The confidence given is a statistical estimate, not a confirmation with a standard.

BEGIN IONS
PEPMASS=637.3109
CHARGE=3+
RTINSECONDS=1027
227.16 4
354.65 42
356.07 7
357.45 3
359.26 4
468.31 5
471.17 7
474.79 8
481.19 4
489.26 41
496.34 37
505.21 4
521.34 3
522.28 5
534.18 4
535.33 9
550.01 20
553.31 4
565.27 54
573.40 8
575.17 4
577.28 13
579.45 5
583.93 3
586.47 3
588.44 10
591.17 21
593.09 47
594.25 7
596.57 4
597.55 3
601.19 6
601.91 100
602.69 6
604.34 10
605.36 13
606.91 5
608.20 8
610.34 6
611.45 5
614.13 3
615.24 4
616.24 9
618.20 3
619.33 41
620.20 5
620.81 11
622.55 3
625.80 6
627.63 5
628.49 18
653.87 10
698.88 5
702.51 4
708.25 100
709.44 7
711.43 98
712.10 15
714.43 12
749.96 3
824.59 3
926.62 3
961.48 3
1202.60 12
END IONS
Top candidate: (tmt)-EHPDPGSK(tmt)DPEED
Conf.: almost certain, 99%
Modifications: a TMT 6/10/11-plex tag on the N-terminus and a TMT 6/10/11-plex tag on K8; Calculated mass: 1908.9107 Da; Precursor mass error: +0.1 ppm; Source protein: Set1/Ash2 histone methyltransferase complex subunit ASH2 (ASH2L, Q9UBL3); Species: Homo sapiens; Observed mass: 1908.911 Da; Termini: one end was not made by the enzyme
Explained peaks: 601.91 y_9(2+) | 708.25 b_4 or y_11(2+) | 711.43 b_9(2+) | 565.27 a_3 | 354.65 b_4(2+) | 489.26 y_4 | 496.34 b_2 | 550.01 b_11(3+) | 1202.60 y_9 | 604.34 y_5 | 653.87 b_8(2+) | 471.17 y_4-18 | 468.31 a_2 | 553.31 y_8(2+) | 359.26 b_1 | 481.19 y_6(2+) | 824.59 b_11(2+) | 961.48 y_6

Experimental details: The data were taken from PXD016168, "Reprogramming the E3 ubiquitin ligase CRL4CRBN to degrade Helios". The sample was sourced from Homo sapiens. Sample conditions: run type: fraction series; strain: Jurkat; material: cells; health: T-cell acute lymphoblastic leukemia cell line; time: 4 hours; tmt channels: vehicle (DMSO) x3, ALV1 1 µM, ALV2 1 µM; fraction: 23. Proteins were proteolysed with trypsin. The measurements used Orbitrap Fusion Lumos as the mass spectrometer and CID for fragmentation. Low-resolution MS/MS; allow 0.5 m/z on fragment masses.